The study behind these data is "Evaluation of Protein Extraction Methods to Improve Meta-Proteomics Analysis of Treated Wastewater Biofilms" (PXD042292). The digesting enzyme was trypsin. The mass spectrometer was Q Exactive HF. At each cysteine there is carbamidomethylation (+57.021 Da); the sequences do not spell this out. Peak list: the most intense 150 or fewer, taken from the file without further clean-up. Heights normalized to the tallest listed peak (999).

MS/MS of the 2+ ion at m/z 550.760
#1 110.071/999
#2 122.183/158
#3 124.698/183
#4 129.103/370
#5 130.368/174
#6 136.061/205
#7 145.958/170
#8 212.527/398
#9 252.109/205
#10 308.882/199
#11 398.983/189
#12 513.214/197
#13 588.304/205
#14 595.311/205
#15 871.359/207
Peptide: HNFNPENTK, probability 0.90
Modifications: none | Theoretical neutral mass: 1099.5047 Da | Bonds covered: 2 of 8 | Measured neutral mass: 1099.505 Da
Annotated peaks:
| m/z | ion |
|---|---|
| 110.071 | imm H |
| 129.103 | y1-18 |
| 252.109 | b2 |
| 513.214 | b4 |
| 588.304 | y5 |